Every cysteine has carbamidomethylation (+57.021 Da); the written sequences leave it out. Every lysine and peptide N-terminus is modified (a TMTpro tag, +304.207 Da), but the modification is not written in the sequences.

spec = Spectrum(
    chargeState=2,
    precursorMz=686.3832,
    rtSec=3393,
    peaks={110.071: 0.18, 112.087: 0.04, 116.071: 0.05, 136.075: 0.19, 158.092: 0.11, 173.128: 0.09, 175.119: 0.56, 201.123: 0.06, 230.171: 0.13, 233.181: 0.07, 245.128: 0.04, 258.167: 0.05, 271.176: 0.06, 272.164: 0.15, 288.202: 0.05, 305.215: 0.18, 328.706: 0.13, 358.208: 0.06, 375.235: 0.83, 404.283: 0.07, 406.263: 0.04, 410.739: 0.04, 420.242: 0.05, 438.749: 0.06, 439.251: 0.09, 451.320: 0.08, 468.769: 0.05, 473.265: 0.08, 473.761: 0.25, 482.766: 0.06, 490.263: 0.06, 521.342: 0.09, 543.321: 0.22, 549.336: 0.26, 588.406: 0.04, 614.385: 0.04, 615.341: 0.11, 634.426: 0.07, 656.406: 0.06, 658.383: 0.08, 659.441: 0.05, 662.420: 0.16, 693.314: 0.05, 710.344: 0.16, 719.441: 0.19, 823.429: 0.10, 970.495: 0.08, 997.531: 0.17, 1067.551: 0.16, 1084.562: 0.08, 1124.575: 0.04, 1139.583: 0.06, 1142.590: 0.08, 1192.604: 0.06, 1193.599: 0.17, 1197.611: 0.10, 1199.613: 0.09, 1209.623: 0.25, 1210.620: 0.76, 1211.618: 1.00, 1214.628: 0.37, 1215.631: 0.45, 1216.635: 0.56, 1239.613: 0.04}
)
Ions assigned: 112.087 = imm. R-NH3 | 136.075 = imm. Y | 158.092 = y1-NH3 | 175.119 = y1 | 271.176 = y2-NH3 | 288.202 = y2 | 305.215 = whole tag | 358.208 = y3-NH3 | 375.235 = y3 | 490.263 = y4 | 521.342 = a2 | 549.336 = b2 | 634.426 = a3 | 662.420 = b3 | 693.314 = y6-NH3 | 710.344 = y6 | 719.441 = b4 | 823.429 = y7 | 970.495 = y8 | 997.531 = b6 | 1084.562 = b7
Peptide candidates:
* PFIGYDSLR	firm, 99%
Molecular formula: C58[13C]7H99N13[15N]2O17
Theoretical neutral mass: 1370.7519 Da
Error: -0.0 ppm
Intensity explained: 35%
Cleavages seen: 8 of 8
Source protein: Phospholipase DDHD1 (DDHD1, Q8NEL9)
Location: 181-189

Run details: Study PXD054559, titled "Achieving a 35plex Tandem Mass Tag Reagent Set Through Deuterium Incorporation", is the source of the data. Sampled organism(s): Homo sapiens. Experimental condition: material: cells. Proteolytic enzyme: trypsin. The experiment used HCD for fragmentation.